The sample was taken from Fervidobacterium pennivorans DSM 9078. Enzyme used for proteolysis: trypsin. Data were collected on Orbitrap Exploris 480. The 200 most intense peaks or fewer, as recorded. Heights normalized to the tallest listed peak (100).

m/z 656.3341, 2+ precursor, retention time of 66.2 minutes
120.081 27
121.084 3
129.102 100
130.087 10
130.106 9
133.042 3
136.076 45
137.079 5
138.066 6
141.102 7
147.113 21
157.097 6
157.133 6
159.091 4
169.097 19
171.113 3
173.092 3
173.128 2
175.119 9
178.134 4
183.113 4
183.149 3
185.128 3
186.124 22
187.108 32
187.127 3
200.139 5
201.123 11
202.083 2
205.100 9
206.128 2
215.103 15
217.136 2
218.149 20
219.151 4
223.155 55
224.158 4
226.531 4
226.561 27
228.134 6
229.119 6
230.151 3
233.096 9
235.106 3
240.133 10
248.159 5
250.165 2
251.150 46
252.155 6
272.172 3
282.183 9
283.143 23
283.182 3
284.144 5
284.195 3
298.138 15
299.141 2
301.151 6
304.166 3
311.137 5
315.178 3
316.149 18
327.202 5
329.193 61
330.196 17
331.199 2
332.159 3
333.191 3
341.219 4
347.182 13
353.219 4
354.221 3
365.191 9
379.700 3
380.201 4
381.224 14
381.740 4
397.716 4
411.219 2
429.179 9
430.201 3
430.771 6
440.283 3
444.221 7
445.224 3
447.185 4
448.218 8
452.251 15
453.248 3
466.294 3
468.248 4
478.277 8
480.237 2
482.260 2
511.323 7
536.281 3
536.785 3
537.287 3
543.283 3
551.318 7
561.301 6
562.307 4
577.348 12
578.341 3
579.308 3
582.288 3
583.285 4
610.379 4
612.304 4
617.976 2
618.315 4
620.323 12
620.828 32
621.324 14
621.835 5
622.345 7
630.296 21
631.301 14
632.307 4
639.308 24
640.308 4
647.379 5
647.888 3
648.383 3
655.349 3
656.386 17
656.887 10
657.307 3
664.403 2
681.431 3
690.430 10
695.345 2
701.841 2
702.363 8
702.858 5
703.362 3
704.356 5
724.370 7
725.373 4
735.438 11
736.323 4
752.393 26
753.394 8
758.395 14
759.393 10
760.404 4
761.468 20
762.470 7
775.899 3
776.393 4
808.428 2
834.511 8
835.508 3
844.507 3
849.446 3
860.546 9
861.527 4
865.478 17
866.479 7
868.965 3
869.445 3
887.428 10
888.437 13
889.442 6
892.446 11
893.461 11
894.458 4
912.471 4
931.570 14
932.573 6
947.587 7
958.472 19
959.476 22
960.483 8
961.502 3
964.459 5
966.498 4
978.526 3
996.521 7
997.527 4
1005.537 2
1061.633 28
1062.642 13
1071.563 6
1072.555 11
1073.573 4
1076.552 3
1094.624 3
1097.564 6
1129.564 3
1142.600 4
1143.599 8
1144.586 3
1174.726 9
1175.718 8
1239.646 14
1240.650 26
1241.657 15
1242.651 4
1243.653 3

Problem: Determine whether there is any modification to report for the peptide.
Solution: No, nothing to report.

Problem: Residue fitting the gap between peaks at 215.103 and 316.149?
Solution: The gap equals 101.046 and corresponds to threonine (T), which has a residue mass of 101.048.

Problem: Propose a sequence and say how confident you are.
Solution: DVTMIIGNGYTK (99%)

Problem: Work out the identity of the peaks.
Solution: 129.102 = y1-H2O; 130.087 = y1-NH3; 130.106 = y1-H2O 13C; 136.076 = Imm-Y; 137.079 = Imm-Y 13C; 147.113 = y1; 187.108 = a2; 215.103 = b2; 230.151 = y2-H2O; 248.159 = y2; 298.138 = b3-H2O; 299.141 = b3-H2O 13C; 316.149 = b3; 411.219 = y3; 429.179 = b4-H2O; 447.185 = b4; 468.248 = y4; 582.288 = y5; 639.308 = y6; 640.308 = y6 13C; 752.393 = y7; 753.394 = y7 13C; 865.478 = y8; 866.479 = y8 13C; 996.521 = y9; 997.527 = y9 13C; 1097.564 = y10

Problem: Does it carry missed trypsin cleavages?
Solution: Missed cleavages: none.

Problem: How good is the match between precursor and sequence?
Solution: The expected m/z is 656.3343, making the error -0.3 ppm.

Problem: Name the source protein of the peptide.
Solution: Theronine dehydrogenase-like Zn-dependent dehydrogenase (Ferpe_0540, H9UAY5), residues 309 to 320.